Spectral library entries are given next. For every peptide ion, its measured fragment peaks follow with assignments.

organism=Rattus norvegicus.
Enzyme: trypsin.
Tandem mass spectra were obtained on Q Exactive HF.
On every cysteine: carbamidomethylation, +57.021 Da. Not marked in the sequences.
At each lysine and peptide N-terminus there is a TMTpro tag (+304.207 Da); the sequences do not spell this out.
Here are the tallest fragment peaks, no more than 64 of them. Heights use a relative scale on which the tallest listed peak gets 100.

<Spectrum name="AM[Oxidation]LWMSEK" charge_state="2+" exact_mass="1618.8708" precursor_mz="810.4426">
<Mz>110.071 136.076 175.119 230.170 232.177 233.180 276.217 305.215 323.225 348.257 376.252 388.288 451.320 459.289 518.362 523.287 544.379 550.389 572.373 580.362 608.376 636.371 648.380 667.395 713.455 721.406 730.458 758.452 792.402 793.390 794.455 798.435 822.451 889.493 953.492 976.526 984.515 1040.523 1097.602 1105.568 1123.578 1169.571 1180.637 1244.638 1251.674 1323.707 1326.720 1329.684 1376.725 1382.746 1390.720 1394.743 1399.759 1411.785 1423.740 1443.729 1458.741 1461.753 1464.760 1485.803 1537.875 1555.880 1604.855 1619.871</Mz>
<y>5 2 5 13 3 6 2 12 4 7 17 4 28 9 2 9 3 6 12 7 4 9 4 23 4 3 6 15 2 2 4 22 9 12 6 5 20 3 8 7 2 4 11 3 5 3 5 4 3 5 2 37 91 3 2 3 12 16 14 13 2 100 3 31</y>
<ion>"" "" "" "" "" "" "" "tag ion" "" "a_1" "b_1" "" "y_1" "b_2-CH4SO" "" "b_2" "" "" "b_3-CH4SO" "y_2" "a_3" "b_3" "" "y_3" "" "" "" "b_4-CH4SO" "" "" "a_4" "y_4" "b_4" "b_5-CH4SO" "b_5" "b_6-CH4SO" "y_5" "b_6" "y_6" "b_7-CH4SO" "" "b_7" "y_7-CH4SO" "y_7" "" "" "" "" "" "" "" "" "" "" "" "" "" "" "" "" "" "" "" "prec"</ion>
</Spectrum>
ID confidence: confident

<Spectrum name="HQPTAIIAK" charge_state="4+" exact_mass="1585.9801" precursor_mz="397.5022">
<Mz>110.071 155.093 157.133 175.119 178.134 221.103 223.155 223.611 230.170 248.114 249.098 251.150 266.125 305.214 323.225 328.706 334.187 359.240 378.266 383.775 385.248 388.288 434.257 446.215 450.317 451.320 473.327 476.278 503.315 505.294 516.310 521.354 522.357 546.358 547.339 574.352 582.336 591.378 614.347 635.441 659.441 684.400 685.384 687.436 702.410 768.432 772.527 797.483 800.520 804.432 811.474 815.495 824.495 839.469 841.521 889.521 904.552 917.516 924.558 952.553 1040.608 1041.613 1065.637 1587.953</Mz>
<y>94 44 5 3 3 6 4 9 9 9 33 3 77 14 67 3 6 4 3 5 4 7 21 6 4 87 3 3 10 7 3 4 100 10 9 43 5 8 4 10 32 10 7 57 5 8 3 5 11 5 12 5 6 57 4 6 13 5 32 56 5 8 5 3</y>
<ion>"imm H" "" "" "" "" "" "" "" "" "" "" "" "" "tag ion" "" "" "" "" "" "" "" "" "" "" "" "y_1" "" "" "" "" "" "" "y_2" "" "" "" "" "" "" "y_3" "" "" "" "" "" "b_4" "" "" "" "" "a_5" "" "" "b_5" "" "" "" "" "a_6" "b_6" "" "" "b_7" ""</ion>
</Spectrum>
ID confidence: confident

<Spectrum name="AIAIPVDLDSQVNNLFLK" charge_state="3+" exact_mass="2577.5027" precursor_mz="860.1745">
<Mz>169.134 197.128 200.139 201.123 216.098 229.093 229.118 230.170 305.214 312.155 315.166 325.150 328.162 342.177 344.145 376.251 388.288 397.244 425.240 451.320 489.335 540.266 541.225 559.369 560.373 564.404 609.288 626.314 627.297 644.325 645.461 672.454 673.457 710.470 711.473 721.456 737.348 755.358 770.510 824.556 854.425 869.578 921.571 938.599 984.605 1035.616 1052.642 1063.610 1065.485 1097.689 1134.684 1151.711 1178.570 1195.594 1212.716 1281.738 1299.750 1409.794 1427.807 1526.876 1639.934 1754.957 1850.019 1868.044</Mz>
<y>3 2 1 2 2 3 2 2 3 17 1 1 1 3 2 6 2 1 3 25 8 16 1 1 36 25 2 2 2 3 5 3 100 1 35 2 3 5 4 9 1 12 1 5 17 4 12 1 1 6 1 4 1 2 7 2 4 2 3 4 2 2 2 4</y>
<ion>"internal PV-CO" "internal PV" "" "internal DL-CO" "internal SQ" "internal NN" "internal DL" "" "tag ion" "internal PVD" "internal SQV" "" "internal VNN" "internal QVN" "internal DLD" "b_1" "" "" "internal IPVD" "y_1" "b_2" "internal PVDLD" "" "" "b_3" "y_2" "" "" "internal PVDLDS" "" "a_4" "" "b_4" "" "y_3" "" "" "" "b_5" "y_4" "" "b_6" "y_5-NH3" "y_5" "b_7" "y_6-NH3" "y_6" "" "" "b_8" "y_7-NH3" "y_7" "" "" "b_9" "b_10-H2O" "b_10" "b_11-H2O" "b_11" "b_12" "" "b_14" "b_15-H2O" "b_15"</ion>
</Spectrum>
ID confidence: confident

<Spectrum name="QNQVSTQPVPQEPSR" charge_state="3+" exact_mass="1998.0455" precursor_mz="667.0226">
<Mz>110.071 119.081 169.134 171.076 175.119 189.087 197.129 217.140 226.082 226.119 230.114 230.170 243.109 281.124 299.135 305.215 323.225 338.191 342.177 355.161 356.701 357.182 359.027 359.204 387.725 433.273 451.321 488.246 530.289 547.316 564.342 617.308 641.321 647.379 658.347 675.374 676.377 697.334 713.358 713.397 714.360 730.424 747.452 774.443 775.445 813.428 843.463 862.478 909.479 910.481 911.484 944.525 945.515 963.526 1020.530 1021.515 1038.542 1074.573 1091.586 1140.589 1191.602 1209.595 1227.623 1721.939</Mz>
<y>7 3 11 5 6 5 4 3 6 7 5 5 3 3 3 14 12 12 5 12 3 6 6 21 3 34 4 6 7 56 41 4 9 11 11 33 80 11 24 5 90 4 4 10 38 7 8 12 26 58 100 3 7 5 4 13 10 4 11 12 5 6 23 6</y>
<ion>"" "" "" "" "y_1" "" "" "" "" "" "" "" "" "" "" "tag ion" "" "" "y_3-NH3" "internal PQE" "" "y_6 2+" "" "y_3" "" "b_1" "" "y_4" "b_2-NH3" "b_2" "" "" "" "a_3" "b_3-NH3" "b_3" "" "" "y_6" "" "" "" "" "b_4" "" "" "b_5-H2O" "" "y_8" "" "" "" "" "" "" "" "" "" "" "" "" "" "" ""</ion>
</Spectrum>
ID confidence: confident